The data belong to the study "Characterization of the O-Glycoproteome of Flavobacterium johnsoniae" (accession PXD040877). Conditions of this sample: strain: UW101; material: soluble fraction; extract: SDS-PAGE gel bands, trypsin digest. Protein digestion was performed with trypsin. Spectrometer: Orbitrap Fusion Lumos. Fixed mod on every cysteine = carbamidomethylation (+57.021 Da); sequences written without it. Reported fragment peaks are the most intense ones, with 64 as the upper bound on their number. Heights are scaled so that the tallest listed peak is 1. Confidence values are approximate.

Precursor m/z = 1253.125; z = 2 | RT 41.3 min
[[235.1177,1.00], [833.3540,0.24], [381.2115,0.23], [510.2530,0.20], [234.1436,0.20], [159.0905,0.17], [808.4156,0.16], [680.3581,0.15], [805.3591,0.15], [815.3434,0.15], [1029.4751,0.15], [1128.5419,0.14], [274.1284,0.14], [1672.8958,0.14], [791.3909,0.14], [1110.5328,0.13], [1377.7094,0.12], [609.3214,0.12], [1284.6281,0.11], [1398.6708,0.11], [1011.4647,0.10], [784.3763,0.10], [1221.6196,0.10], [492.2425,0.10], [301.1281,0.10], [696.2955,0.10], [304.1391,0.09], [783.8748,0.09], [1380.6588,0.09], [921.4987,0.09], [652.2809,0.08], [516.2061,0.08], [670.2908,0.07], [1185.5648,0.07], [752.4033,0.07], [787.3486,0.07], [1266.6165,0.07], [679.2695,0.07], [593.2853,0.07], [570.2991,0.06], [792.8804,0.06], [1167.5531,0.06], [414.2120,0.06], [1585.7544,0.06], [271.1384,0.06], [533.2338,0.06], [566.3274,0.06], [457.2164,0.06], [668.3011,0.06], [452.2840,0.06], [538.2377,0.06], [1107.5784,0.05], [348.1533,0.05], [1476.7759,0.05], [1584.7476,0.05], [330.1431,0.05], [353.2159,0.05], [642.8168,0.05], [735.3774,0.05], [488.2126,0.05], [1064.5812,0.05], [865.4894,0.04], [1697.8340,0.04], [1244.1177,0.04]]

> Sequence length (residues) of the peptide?
It has 22 residues.

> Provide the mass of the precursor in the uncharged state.
The calculation (m/z − 1.00728) × 2 returns 2504.235 Da.

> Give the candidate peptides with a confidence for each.
HPSYANYPVVGVNWIQAVEFSK
Match confidence: 0.99

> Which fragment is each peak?
235.1177 is b2+, 833.3540 is b7+, 381.2115 is y3+, 510.2530 is y4+, 234.1436 is y2+, 159.0905 is imm(W), 808.4156 is y7+, 680.3581 is y6+, 805.3591 is a7+, 815.3434 is b7-H2O+, 1029.4751 is b9+, 1128.5419 is b10+, 1672.8958 is y15+, 791.3909 is y7-NH3+, 1110.5328 is b10-H2O+, 1377.7094 is y12+, 609.3214 is y5+, 1284.6281 is b12+, 1398.6708 is b13+, 1011.4647 is b9-H2O+, 784.3763 is b14-H2O++ isotope, 1221.6196 is y10+, 492.2425 is y4-H2O+, 301.1281 is NW internal, 696.2955 is PSYANY internal, 304.1391 is b3-H2O+, 783.8748 is b14-H2O++, 1380.6588 is b13-H2O+, 921.4987 is y8+, 652.2809 is b6-H2O+, 670.2908 is b6+, 1185.5648 is b11+, 1266.6165 is b12-H2O+, 593.2853 is b11++, 792.8804 is b14++, 1167.5531 is b11-H2O+, 414.2120 is NWI internal, 1585.7544 is b14+ isotope, 271.1384 is GVN internal, 533.2338 is PSYAN internal, 566.3274 is PVVGVN internal, 457.2164 is GVNW internal, 452.2840 is PVVGV internal, 538.2377 is b5-H2O+, 1107.5784 is y9+, 348.1533 is PSY internal, 1476.7759 is y13+, 1584.7476 is b14+, 330.1431 is PSY-H2O internal, 353.2159 is PVVG internal, 642.8168 is b12++, 1697.8340 is b15+, 1244.1177 is precursor-H2O++